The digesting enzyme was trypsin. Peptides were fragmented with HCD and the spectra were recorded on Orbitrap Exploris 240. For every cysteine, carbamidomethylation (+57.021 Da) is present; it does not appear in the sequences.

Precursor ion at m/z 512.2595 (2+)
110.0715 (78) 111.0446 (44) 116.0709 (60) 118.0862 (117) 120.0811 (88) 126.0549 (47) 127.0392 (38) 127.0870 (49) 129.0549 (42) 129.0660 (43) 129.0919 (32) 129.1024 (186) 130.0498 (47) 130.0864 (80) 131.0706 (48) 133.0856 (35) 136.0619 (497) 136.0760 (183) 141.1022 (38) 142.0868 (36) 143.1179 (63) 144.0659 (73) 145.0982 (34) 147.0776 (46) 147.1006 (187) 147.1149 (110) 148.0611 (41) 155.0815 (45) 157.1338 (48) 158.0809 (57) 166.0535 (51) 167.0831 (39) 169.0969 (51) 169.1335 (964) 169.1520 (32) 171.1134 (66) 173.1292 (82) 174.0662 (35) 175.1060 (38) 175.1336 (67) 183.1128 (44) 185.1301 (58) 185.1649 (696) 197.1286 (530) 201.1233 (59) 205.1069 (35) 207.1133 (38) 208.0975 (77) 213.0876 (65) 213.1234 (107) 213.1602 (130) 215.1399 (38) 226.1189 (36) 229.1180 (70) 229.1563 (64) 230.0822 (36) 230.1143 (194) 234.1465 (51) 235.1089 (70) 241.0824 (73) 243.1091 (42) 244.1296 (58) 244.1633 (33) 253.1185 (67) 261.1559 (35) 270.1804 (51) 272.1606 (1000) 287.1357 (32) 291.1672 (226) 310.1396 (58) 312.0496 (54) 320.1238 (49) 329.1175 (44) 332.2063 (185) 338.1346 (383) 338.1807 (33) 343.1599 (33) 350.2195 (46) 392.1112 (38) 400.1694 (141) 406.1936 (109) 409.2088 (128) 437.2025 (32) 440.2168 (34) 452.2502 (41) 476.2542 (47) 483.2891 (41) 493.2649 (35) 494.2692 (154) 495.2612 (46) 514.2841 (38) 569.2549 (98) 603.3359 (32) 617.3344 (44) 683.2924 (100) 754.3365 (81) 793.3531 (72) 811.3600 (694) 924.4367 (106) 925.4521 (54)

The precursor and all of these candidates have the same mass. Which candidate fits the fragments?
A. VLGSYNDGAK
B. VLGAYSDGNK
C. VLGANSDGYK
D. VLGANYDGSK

Option: D; peptide: VLGANYDGSK.

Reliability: 0.99
Annotated peaks:
129.1024,y1-H2O
130.0864,y1-NH3
136.0760,imm. Y
147.1149,y1
185.1649,a2
213.1602,b2
234.1465,y2
243.1091,internal GAN
270.1804,b3
291.1672,y3
406.1936,y4
569.2549,y5
683.2924,y6
754.3365,y7
793.3531,y8-H2O
811.3600,y8
924.4367,y9